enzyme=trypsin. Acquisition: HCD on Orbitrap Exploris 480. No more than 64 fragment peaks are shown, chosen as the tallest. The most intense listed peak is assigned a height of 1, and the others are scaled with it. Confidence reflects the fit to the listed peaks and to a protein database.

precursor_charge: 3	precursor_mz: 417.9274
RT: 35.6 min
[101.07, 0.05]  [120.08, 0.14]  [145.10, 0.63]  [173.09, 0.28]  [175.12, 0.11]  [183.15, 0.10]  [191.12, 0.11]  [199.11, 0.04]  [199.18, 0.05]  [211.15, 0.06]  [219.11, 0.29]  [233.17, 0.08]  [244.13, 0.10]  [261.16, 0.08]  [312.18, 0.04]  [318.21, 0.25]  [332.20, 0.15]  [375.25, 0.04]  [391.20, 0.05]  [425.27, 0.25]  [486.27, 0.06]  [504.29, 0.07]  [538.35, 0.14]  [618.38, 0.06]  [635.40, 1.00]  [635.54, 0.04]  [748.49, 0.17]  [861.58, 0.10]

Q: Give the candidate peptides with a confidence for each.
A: TAAFLLPILHR (confidence 99%)

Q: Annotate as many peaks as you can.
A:
* 120.08 = imm F
* 145.10 = a2
* 173.09 = b2
* 175.12 = y1
* 183.15 = int(LP-CO)
* 191.12 = int(AF-CO)
* 211.15 = int(LP)
* 219.11 = int(AF)
* 244.13 = b3
* 261.16 = y4-NH3²⁺
* 312.18 = y2
* 318.21 = y5²⁺
* 332.20 = int(AFL)
* 391.20 = b4
* 425.27 = y3
* 486.27 = b5-H2O
* 504.29 = b5
* 538.35 = y4
* 618.38 = y5-NH3
* 635.40 = y5
* 748.49 = y6
* 861.58 = y7

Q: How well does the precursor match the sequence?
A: The mass error is +8.3 ppm, as the calculated m/z is 417.9239.

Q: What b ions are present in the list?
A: b2, b3, b4 and b5.

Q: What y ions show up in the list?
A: y1, y2, y3, y4, y5, y6 and y7.

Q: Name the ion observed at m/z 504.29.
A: Peak at m/z 504.29, assigned b5: the first 5 residues (TAAFL), charge 1+.